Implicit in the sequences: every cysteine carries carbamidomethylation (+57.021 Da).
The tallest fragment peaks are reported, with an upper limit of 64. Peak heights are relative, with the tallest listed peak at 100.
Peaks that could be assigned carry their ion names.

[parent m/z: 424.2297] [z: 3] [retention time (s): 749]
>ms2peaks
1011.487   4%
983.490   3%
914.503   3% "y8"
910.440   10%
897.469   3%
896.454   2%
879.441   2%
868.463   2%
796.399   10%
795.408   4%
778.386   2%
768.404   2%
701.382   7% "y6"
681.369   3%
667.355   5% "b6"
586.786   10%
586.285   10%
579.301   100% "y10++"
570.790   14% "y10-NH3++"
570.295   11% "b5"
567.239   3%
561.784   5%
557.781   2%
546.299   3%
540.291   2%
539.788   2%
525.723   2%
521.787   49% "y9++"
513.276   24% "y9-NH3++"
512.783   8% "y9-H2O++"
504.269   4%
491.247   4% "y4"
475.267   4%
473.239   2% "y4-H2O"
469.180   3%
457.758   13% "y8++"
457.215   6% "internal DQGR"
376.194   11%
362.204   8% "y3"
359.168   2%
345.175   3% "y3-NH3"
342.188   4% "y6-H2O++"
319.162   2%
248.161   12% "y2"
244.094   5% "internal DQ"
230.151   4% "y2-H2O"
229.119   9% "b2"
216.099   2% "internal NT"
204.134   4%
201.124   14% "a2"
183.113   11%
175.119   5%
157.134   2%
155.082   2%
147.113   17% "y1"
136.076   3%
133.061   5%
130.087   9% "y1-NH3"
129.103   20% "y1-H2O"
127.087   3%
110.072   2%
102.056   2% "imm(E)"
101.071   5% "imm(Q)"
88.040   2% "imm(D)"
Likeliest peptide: IDQGRPIENTK
Probability correct: 99%
Chemical formula: C53H91N17O19
Calculated mass: 1269.6677 Da
Share of listed intensity explained: 71%
Bonds covered: 9 of 10
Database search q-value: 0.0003
Precursor neutral mass: 1269.667 Da

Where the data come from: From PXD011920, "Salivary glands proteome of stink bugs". Experimental condition: material: salivary glands (mature females); extract: soluble protein, trypsin digest. Digested with trypsin. Instrument of acquisition: Q Exactive Plus.